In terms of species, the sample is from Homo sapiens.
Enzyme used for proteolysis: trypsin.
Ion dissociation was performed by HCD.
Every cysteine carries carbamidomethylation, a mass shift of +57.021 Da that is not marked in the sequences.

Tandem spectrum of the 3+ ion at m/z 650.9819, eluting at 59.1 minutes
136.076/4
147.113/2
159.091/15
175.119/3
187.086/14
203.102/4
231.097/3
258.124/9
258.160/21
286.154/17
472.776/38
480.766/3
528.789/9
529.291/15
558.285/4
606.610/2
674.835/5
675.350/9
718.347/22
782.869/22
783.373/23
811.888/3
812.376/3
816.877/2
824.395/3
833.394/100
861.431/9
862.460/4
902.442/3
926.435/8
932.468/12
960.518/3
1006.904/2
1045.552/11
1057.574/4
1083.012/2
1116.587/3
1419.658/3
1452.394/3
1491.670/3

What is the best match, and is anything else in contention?
VWTESSSDDLRNVTWR 99%

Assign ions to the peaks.
159.091 W immonium, 175.119 y1, 203.102 internal-TE-CO, 231.097 internal-TE, 258.160 a2, 286.154 b2, 472.776 y7²⁺, 674.835 y11²⁺, 675.350 y5, 718.347 y12²⁺, 782.869 y13²⁺, 783.373 y13²⁺ M+1, 824.395 y14-H2O²⁺, 833.394 y14²⁺, 926.435 y15²⁺

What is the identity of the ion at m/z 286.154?
Assignment for m/z 286.154: b2, i.e. the first 2 residues (VW), charge 1+.

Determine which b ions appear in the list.
b2.

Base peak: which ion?
m/z 833.394 is labelled y14²⁺, which refers to the last 14 residues (TESSSDDLRNVTWR), charge 2+.